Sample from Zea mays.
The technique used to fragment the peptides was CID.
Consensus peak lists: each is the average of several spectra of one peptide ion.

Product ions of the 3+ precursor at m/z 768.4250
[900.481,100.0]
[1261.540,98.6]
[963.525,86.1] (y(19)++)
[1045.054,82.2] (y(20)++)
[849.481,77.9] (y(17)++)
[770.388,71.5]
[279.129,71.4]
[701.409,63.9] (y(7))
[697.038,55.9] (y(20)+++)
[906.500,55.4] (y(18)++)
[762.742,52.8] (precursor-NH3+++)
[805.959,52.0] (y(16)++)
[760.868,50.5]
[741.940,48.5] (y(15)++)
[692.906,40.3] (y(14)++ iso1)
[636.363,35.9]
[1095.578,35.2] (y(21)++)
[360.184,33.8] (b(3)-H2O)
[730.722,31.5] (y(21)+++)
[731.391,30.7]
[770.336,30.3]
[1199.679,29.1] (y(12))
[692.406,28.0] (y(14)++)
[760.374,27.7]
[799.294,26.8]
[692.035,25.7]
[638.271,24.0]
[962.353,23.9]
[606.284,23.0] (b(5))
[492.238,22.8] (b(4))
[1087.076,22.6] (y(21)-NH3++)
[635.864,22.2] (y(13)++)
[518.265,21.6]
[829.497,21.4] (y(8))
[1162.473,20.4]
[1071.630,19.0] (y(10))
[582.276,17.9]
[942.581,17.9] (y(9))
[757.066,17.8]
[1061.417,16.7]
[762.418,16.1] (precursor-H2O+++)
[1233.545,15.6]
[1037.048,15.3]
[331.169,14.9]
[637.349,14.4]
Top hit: ITYNNSQVLAGAELKPSAVISK
ID confidence: near certain
PTMs: none
Monoisotopic mass: 2302.2533 Da
Share of listed intensity explained: 55%
Cleavages seen: 14 of 21
Stretches of unproven order: G11-A12, P16-K22